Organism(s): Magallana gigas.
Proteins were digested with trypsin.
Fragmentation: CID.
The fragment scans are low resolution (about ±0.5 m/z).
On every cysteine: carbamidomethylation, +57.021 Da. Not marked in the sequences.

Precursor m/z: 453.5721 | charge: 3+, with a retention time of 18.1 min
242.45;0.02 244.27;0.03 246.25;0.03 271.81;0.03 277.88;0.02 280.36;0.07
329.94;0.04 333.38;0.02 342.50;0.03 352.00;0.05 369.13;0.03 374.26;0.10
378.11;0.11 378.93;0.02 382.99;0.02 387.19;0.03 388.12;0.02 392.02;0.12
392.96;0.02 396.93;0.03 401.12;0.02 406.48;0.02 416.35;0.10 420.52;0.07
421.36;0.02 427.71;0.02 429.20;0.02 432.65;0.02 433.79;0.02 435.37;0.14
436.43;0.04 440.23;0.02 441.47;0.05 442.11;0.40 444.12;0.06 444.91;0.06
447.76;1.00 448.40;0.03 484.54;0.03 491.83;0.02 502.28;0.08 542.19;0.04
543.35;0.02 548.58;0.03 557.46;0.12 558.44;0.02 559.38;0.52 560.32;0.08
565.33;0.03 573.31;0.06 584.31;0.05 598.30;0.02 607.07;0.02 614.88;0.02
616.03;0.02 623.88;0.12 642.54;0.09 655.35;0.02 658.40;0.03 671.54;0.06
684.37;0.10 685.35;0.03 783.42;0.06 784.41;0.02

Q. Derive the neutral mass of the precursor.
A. (m/z − 1.00728) × 3 = 1357.694 Da.

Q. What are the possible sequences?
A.
1) QLSKDEVGQQAR (secure)

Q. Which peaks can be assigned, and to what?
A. 246.25 y2, 374.26 y3, 392.02 b7-H2O++, 447.76 precursor-H2O+++, 502.28 y4, 557.46 b10++, 559.38 y5 or y10++, 658.40 y6, 684.37 b6-NH3, 685.35 b6-NH3 M+1

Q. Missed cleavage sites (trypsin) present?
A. 1 left uncut: after K4.